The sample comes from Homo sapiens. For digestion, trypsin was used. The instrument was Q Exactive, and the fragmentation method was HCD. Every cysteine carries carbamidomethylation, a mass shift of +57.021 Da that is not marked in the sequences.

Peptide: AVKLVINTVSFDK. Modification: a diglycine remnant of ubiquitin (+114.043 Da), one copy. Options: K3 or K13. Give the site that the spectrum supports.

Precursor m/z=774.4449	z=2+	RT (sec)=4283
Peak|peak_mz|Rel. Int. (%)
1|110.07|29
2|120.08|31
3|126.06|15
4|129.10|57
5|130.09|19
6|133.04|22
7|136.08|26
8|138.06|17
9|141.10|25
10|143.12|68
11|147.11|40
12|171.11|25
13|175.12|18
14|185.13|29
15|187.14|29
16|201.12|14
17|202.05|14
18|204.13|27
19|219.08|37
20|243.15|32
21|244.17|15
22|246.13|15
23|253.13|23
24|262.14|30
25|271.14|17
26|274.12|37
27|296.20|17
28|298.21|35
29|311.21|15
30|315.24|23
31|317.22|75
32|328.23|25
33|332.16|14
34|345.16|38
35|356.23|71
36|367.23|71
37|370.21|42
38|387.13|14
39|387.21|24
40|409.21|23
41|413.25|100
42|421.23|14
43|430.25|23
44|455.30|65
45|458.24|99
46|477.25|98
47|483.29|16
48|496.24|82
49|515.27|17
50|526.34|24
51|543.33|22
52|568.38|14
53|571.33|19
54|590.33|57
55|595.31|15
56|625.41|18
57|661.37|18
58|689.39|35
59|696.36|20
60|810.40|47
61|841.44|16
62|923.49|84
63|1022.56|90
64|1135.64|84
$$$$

K3 carries the modification: AVK[+114.0429]LVINTVSFDK. Fits K3, not K13: b_3+ at 413.25, y_9+ at 1022.56 and y_10+ at 1135.64.

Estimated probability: 99%
Peak labels:
m/z 120.08: F immonium
m/z 129.10: y_1-H2O+
m/z 130.09: y_1-NH3+
m/z 143.12: a_2+
m/z 147.11: y_1+
m/z 171.11: b_2+
m/z 262.14: y_2+
m/z 409.21: y_3+
m/z 413.25: b_3+
m/z 455.30: int. VK[+114.0429]L
m/z 496.24: y_4+
m/z 526.34: b_4+
m/z 568.38: int. K[+114.0429]LVI
m/z 595.31: y_5+
m/z 625.41: b_5+
m/z 689.39: y_11++
m/z 696.36: y_6+
m/z 810.40: y_7+
m/z 923.49: y_8+
m/z 1022.56: y_9+
m/z 1135.64: y_10+